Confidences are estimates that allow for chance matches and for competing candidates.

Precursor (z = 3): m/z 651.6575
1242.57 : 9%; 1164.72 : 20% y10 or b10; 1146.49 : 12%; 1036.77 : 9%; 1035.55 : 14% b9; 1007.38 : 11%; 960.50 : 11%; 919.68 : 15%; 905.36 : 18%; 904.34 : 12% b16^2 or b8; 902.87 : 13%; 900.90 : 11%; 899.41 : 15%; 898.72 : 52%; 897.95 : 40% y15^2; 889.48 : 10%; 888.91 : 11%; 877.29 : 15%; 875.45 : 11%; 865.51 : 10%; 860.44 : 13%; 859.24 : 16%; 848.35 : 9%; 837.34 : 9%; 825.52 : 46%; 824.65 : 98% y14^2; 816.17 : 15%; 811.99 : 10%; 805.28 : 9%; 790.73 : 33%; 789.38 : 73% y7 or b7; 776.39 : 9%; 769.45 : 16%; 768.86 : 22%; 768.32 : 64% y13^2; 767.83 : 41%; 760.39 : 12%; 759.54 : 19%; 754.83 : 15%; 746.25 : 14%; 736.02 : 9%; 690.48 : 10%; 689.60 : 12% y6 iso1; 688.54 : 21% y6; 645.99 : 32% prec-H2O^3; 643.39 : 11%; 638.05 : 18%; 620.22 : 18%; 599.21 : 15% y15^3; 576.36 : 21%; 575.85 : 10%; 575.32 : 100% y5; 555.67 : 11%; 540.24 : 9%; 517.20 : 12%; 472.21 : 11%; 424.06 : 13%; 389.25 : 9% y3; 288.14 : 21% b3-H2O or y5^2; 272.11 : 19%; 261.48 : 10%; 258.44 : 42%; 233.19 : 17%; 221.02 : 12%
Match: GTFIVRDDMETIGEIEK (0.99)
Modifications: none | Chemical formula: C84H137N21O30S | Bond coverage: 7 of 16 | Specificity: one end was not made by the enzyme | Order not fixed by the main ion series: G1-T2, V5-M9, E10-T11, G13-E14, I15-K17

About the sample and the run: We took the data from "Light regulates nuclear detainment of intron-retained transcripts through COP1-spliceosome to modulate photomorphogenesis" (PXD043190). Sample source (organism): Arabidopsis thaliana. Sample conditions: genotype: DCS6 overexpression (YFP tag); treatment: immunoprecipitation bait DCS6 (YFP tag). Enzyme used for proteolysis: trypsin. Fragmentation was carried out by HCD, with Orbitrap Fusion as the instrument. MS2 resolution: low (0.5 m/z tolerance).